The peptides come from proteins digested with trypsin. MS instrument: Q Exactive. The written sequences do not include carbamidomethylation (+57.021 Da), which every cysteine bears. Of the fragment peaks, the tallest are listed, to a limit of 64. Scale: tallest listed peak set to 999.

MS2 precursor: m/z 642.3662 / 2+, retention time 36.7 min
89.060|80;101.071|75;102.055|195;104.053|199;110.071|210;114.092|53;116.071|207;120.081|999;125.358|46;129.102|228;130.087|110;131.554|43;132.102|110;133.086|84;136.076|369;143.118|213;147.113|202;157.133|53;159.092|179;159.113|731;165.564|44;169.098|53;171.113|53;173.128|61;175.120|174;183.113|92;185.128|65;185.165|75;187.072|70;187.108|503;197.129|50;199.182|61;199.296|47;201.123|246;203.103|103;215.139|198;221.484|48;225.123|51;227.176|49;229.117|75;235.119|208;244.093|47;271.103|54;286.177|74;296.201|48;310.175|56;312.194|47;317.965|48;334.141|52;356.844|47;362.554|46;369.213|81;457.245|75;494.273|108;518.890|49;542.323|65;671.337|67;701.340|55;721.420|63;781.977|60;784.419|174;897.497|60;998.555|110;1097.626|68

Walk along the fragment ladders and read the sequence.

The precursor m/z of 642.3662 at charge 2+ translates to a neutral mass of 1282.718 Da.

Start at 19.018 (water plus a proton) and follow the y series from the C-terminus:
y1 147.113: +128.095 = K
y2 310.175: +163.062 = Y
y3 457.245: +147.070 = F
y5 671.337: +214.092 = possibly D + V
y6 784.419: +113.082 = L/I
y7 897.497: +113.078 = L/I
y8 998.555: +101.058 = T
y9 1097.626: +99.071 = V
From the last y ion to the whole peptide (MH+): 186.10 = possibly W, or S + V

b ions, from the N-terminus, starting at a proton (1.007):
b2 187.108: +186.101 = possibly S + V
b3 286.177: +99.069 = V

That gives <186.101>VTLL<214.092>FYK; these steps do not settle the rest. I and L are not distinguished.

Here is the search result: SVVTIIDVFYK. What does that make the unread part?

- SV: calculated 186.100, observed 186.101
- DV: calculated 214.095, observed 214.092
Its calculated mass is 1282.717 Da, and the precursor gives 1282.718.

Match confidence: 0.99
Ions assigned:
m/z 147.113: y1
m/z 310.175: y2
m/z 457.245: y3
m/z 671.337: y5
m/z 784.419: y6
m/z 897.497: y7
m/z 998.555: y8
m/z 1097.626: y9
m/z 187.108: b2
m/z 286.177: b3
m/z 129.102: y1-H2O
m/z 130.087: y1-NH3
m/z 169.098: b2-H2O
m/z 369.213: b4-H2O
m/z 159.113: a2
m/z 173.128: int. VT-CO
m/z 183.113: int. VT-H2O
m/z 197.129: int. TI-H2O
m/z 199.182: int. II-CO
m/z 201.123: int. VT
m/z 215.139: int. TI
m/z 227.176: int. II
m/z 229.117: int. ID
m/z 120.081: imm. F
m/z 136.076: imm. Y